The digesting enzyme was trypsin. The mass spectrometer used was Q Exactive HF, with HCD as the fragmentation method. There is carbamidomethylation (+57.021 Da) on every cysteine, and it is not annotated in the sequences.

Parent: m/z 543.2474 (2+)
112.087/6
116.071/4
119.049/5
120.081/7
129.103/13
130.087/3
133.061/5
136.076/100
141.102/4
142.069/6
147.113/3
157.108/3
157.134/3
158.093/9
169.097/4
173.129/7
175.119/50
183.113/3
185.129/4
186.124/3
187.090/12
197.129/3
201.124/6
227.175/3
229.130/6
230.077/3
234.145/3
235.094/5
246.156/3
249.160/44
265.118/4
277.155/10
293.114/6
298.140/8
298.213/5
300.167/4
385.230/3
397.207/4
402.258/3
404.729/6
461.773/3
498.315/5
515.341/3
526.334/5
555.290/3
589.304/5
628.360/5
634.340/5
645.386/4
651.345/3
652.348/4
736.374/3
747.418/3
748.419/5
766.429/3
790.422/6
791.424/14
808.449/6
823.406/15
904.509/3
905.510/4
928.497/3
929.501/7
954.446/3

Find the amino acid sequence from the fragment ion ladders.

The precursor m/z of 543.2474 at charge 2+ translates to a neutral mass of 1084.480 Da.

y series, C-terminal residue first, counted from water plus a proton (19.018):
y1 175.119: +156.101 = R
y2 246.156: +71.037 = A
y ion 589.304: +343.148 = an open gap
y ion 736.374: +147.070 = F
y ion 823.406: +87.032 = S
y ion 954.446: +131.040 = M
From: last y ion; to: whole peptide (MH+); difference: 131.04 = M

Putting the steps together: MMSF[343.148]AR. This is not a full sequence.

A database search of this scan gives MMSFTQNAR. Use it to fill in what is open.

Gap 343.148 -> TQN (343.149)
Calculated mass 1084.479 Da; observed 1084.480 Da.

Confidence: confident
Assigned peaks: immonium R-NH3 (112.087); immonium F (120.081); y1-H2O (157.108); y1-NH3 (158.093); y1 (175.119); y2-NH3 (229.130); a2 (235.094); y2 (246.156); y5 (589.304); y6 (736.374); y7 (823.406); y8 (954.446)